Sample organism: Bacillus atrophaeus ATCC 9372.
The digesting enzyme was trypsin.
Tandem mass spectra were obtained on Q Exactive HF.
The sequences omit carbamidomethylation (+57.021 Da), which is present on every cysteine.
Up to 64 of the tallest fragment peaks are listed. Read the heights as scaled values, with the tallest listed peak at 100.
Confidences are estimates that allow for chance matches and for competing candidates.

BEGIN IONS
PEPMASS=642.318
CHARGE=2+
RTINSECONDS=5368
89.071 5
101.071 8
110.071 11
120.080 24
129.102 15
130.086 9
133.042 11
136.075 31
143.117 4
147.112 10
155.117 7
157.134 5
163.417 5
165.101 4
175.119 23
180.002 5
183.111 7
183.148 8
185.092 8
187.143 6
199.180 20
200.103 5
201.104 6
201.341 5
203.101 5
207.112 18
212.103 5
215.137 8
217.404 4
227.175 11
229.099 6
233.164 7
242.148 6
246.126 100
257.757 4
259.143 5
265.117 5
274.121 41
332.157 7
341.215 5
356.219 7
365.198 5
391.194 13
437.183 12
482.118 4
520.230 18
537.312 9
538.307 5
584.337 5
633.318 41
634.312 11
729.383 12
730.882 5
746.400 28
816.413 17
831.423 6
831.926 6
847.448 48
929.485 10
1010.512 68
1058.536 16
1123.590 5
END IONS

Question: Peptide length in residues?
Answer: 10 residues long.

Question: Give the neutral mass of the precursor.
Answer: Mass (neutral) 1282.621 Da, computed as (m/z − 1.00728) × 2.

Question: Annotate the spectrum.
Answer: 175.119 = y1+ +R, 391.194 = y3+ +SE, 520.230 = y4+ +E, 633.318 = y5+ +L, 746.400 = y6+ +I, 847.448 = y7+ +T, 1010.512 = y8+ +Y, 1123.590 = y9+ +L, 274.121 = b2+ +CL, 437.183 = b3+ +Y, 133.042 = a1+, 246.126 = a2+, 187.143 = internal TI-CO, 199.180 = internal IL-CO, 215.137 = internal TI, 227.175 = internal IL, 265.117 = internal YT, 356.219 = internal ILE, 136.075 = imm(Y)

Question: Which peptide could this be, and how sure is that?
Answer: CLYTILESER [confident, 99%]

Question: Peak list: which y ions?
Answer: y1, y3, y4, y5, y6, y7, y8 and y9.

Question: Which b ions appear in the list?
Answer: b2 and b3.

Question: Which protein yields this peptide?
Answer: DGQHR domain-containing protein (BATR1942_07685, A0ABN3ZAB1), residues 73 to 82.

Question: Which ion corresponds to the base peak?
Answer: Ion: a2+. m/z: 246.126. Corresponds to the first 2 residues (CL), charge 1+, minus CO.